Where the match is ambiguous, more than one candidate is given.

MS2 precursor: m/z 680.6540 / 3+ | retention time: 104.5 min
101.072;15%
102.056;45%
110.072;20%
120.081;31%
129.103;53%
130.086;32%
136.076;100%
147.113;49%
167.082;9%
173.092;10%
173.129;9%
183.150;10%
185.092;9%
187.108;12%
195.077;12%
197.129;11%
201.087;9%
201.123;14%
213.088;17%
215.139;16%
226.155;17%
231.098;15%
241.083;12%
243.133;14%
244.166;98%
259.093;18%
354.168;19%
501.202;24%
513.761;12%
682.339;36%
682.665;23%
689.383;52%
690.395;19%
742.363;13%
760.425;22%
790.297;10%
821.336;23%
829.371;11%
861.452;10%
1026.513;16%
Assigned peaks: 147.113 (y1), 244.166 (y2), 689.383 (y7), 760.425 (y8), 259.093 (b2), 129.103 (y1-H2O), 130.086 (y1-NH3), 226.155 (y2-H2O), 241.083 (b2-H2O), 354.168 (b3-H2O), 501.202 (b4-H2O), 790.297 (b7-H2O), 102.056 (a1), 231.098 (a2), 173.092 (internal-TA), 173.129 (internal-SI-CO), 201.123 (internal-SI), 215.139 (internal-EL-CO), 243.133 (internal-EL)
Peptide: EELM[+15.9949]SSDLEETAGSTSIPK, very likely, 90%
Calculated mass: 2038.9252 Da; Mass error: +7.3 ppm; Bonds covered: 5 of 18; Protein: Nucleolar protein 56 (NOP56, O00567); Location: 515-533; Observed mass: 2038.940 Da

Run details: The analysed material came from Homo sapiens. Sample details: method: Q Exactive, LC-MS/MS. The protease here was trypsin. The experiment used HCD for fragmentation.